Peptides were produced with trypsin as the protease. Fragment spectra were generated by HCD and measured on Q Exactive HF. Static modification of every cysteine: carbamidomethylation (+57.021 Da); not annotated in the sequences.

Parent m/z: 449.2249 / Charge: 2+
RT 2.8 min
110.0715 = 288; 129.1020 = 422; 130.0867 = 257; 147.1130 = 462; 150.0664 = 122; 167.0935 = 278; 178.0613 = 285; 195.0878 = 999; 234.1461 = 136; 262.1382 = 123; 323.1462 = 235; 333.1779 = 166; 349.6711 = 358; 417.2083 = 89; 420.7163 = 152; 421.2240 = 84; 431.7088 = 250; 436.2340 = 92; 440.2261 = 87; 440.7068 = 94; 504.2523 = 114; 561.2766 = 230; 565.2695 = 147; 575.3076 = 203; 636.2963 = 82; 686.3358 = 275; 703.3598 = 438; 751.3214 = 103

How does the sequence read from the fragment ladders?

Precursor (2+) at m/z 449.2249: neutral mass 896.435 Da.

y series read C-terminus first; origin at water plus a proton (19.018):
y1 147.1130: +128.0952 = K
y2 262.1382: +115.0252 = D
y3 333.1779: +71.0397 = A
y5 575.3076: +242.1297 = a gap that could be E + L/I, or K + N
y6 703.3598: +128.0522 = Q
MH+ exceeds the last y ion by 194.08, corresponding to a gap that could be G + H

b ladder, starting at 1.007 for a proton, read from the N-terminus:
b2 195.0878: +194.0805 = a gap that could be G + H
b3 323.1462: +128.0584 = Q
b4 436.2340: +113.0878 = L/I
b5 565.2695: +129.0355 = E
Last b -> MH+ - H2O (whole peptide): 314.16 = a gap that could be K + W

So far the sequence reads {194.0805}QLEADK, with masses in place of the unread parts. Read L as L or I.

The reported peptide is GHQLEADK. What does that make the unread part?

194.0805 Da is GH, whose residues add up to 194.080.
The peptide's calculated mass is 896.435 Da.

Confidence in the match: 99%
Ions assigned: imm H (110.0715); y1-H2O (129.1020); y1-NH3 (130.0867); y1 (147.1130); a2 (167.0935); b2 (195.0878); y2 (262.1382); b3 (323.1462); y3 (333.1779); y7++ (420.7163); b4 (436.2340); parent-H2O++ (440.2261); parent-NH3++ (440.7068); b5 (565.2695); y5 (575.3076); y6-NH3 (686.3358); y6 (703.3598)